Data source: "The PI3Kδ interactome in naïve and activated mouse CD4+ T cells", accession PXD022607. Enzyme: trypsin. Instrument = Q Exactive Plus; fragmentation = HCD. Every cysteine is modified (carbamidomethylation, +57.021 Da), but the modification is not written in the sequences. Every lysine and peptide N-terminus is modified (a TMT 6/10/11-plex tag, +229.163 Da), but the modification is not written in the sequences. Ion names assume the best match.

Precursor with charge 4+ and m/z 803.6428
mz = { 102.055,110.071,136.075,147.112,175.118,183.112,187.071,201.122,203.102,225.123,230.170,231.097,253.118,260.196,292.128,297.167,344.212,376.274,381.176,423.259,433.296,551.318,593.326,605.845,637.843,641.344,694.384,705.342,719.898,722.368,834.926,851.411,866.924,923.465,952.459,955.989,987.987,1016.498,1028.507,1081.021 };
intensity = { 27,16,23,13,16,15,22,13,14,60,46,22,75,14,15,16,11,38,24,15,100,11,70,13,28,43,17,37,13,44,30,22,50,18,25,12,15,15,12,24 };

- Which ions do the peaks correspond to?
  y2 (433.296), y3 (593.326), b11(2+) (866.924), cleaved tag (230.170), y4 (722.368), b4-CH4SO (641.344), y1 (376.274), b4 (705.342), b7(2+) (637.843), immonium E (102.055), y6 (952.459), b15(2+) (1081.021), int EG (187.071), int TE (231.097), y5 (851.411), b12(2+) (923.465), b8(2+) (694.384), y3(2+) (297.167), b13(2+) (987.987), int VT-H2O (183.112), b14(2+) (1016.498), int TE-CO (203.102), int VT (201.122), b1 (344.212)

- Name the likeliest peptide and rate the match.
  NM[+15.9949]VDPKDIDDDLEGEVTEECGK
Confidence in the match: 99%